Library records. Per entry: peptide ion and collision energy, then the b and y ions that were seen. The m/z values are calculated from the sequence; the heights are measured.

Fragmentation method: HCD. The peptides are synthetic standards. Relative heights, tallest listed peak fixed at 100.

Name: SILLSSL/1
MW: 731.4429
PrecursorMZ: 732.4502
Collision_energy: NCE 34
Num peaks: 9
132.102 2 y1
201.123 65 b2
219.134 11 y2
306.166 9 y3
314.207 100 b3
419.250 4 y4
427.292 10 b4
514.324 5 b5
532.334 3 y5

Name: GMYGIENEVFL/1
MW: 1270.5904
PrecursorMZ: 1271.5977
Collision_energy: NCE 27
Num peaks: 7
352.133 16 b3
409.154 51 b4
522.238 31 b5
651.281 45 b6
894.366 100 b8
993.435 67 b9
1140.503 20 b10

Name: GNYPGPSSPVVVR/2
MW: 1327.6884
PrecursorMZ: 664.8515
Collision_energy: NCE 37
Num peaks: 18
172.072 42 b2
175.119 15 y1
274.187 6 y2
328.708 1 y6^2
335.135 7 b3
373.256 6 y3
420.751 36 y8^2
449.261 4 y9^2
472.324 3 y4
497.788 31 y10^2
569.377 55 y5
579.319 5 y11^2
656.409 31 y6
743.441 34 y7
840.494 48 y8
897.515 94 y9
994.568 100 y10
1157.631 2 y11

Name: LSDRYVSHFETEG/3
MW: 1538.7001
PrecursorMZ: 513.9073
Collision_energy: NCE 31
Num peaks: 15
201.123 7 b2
205.082 2 y2
318.161 2 b5^2
360.153 8 y6^2
472.251 2 b4
479.741 47 b8^2
553.275 37 b9^2
617.796 100 b10^2
668.320 58 b11^2
713.815 6 y12^2
732.841 19 b12^2
734.383 10 b6
821.415 12 b7
958.474 21 b8
1105.542 1 b9

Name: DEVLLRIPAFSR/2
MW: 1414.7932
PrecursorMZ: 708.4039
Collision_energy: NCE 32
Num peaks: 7
175.119 29 y1
245.077 29 b2
344.145 29 b3
577.309 29 y5
586.369 57 y10^2
650.890 100 y11^2
690.393 14 y6

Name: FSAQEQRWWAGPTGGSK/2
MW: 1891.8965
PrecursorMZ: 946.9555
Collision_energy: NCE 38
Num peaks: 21
147.113 41 y1
234.145 50 y2
235.108 29 b2
291.166 42 y3
348.188 100 y4
434.203 9 b4
449.235 23 y5
546.288 42 y6
603.310 85 y7
674.347 48 y8
830.387 12 b15^2
847.406 68 b7
1033.485 25 b8
1046.505 8 y10
1202.607 15 y11
1219.564 21 b9
1290.601 22 b10
1330.665 17 y12
1347.623 32 b11
1459.708 12 y13
1658.803 10 y15

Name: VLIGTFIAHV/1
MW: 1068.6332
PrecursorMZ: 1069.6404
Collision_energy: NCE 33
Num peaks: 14
213.160 27 b2
255.145 100 y2
326.182 50 y3
326.244 8 b3
383.265 8 b4
439.266 19 y4
484.313 15 b5
586.335 18 y5
631.381 33 b6
744.404 11 y7
815.503 7 b8
857.488 14 y8
952.561 27 b9
970.572 12 y9

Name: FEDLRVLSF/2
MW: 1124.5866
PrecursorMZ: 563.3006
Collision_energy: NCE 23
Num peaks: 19
166.086 40 y1
253.118 96 y2
277.118 58 b2
366.202 6 y3
380.703 4 b6^2
392.145 13 b3
437.245 12 b7^2
465.271 4 y4
480.761 29 b8^2
489.766 2 y8^2
505.229 3 b4
621.372 13 y5
661.330 10 b5
734.456 13 y6
760.399 19 b6
849.483 100 y7
873.483 92 b7
960.515 38 b8
978.525 18 y8

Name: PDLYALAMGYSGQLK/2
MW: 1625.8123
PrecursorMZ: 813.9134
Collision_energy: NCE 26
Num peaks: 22
147.113 4 y1
213.087 42 b2
260.197 6 y2
326.171 60 b3
388.255 2 y3
445.277 10 y4
489.234 26 b4
560.271 42 b5
673.356 32 b6
695.372 11 y6
744.393 30 b7
752.394 63 y7
875.433 10 b8
883.434 72 y8
932.455 3 b9
954.471 100 y9
1067.555 61 y10
1138.593 55 y11
1182.550 1 b11
1301.656 23 y12
1414.740 6 y13
1529.767 3 y14

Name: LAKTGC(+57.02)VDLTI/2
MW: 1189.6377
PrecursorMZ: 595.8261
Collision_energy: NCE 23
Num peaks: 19
132.102 24 y1
185.128 19 b2
233.150 100 y2
313.223 9 b3
346.234 7 y3
414.271 4 b4
423.213 15 b8^2
461.261 5 y4
479.755 29 b9^2
530.279 82 b10^2
539.284 5 y10^2
631.323 7 b6
730.392 20 b7
845.419 44 b8
878.429 9 y8
958.503 97 b9
1006.524 20 y9
1059.550 37 b10
1077.561 8 y10

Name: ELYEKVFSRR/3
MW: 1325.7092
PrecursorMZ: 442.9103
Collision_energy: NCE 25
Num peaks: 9
175.119 3 y1
243.134 7 b2
283.164 4 y4^2
332.698 8 y5^2
396.746 25 y6^2
461.267 41 y7^2
542.799 100 y8^2
576.806 1 b9^2
599.341 8 y9^2

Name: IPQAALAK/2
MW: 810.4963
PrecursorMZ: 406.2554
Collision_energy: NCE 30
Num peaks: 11
147.113 16 y1
211.144 2 b2
218.150 5 y2
331.234 2 y3
339.203 1 b3
349.713 100 y7^2
402.271 4 y4
473.308 19 y5
481.277 7 b5
601.367 17 y6
698.420 26 y7

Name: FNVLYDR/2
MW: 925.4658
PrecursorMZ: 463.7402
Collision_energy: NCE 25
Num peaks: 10
175.119 12 y1
262.119 100 b2
290.146 7 y2
333.184 3 y5^2
361.187 24 b3
453.209 81 y3
474.271 2 b4
566.293 95 y4
665.362 90 y5
779.405 30 y6

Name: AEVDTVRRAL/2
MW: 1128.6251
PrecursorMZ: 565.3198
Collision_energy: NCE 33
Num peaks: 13
201.087 55 b2
300.155 6 b3
307.708 3 y5^2
358.232 100 y6^2
359.240 12 y3
415.182 3 b4
415.746 11 y7^2
465.280 82 y8^2
516.230 3 b5
529.801 8 y9^2
771.400 6 b7
830.484 6 y7
929.553 3 y8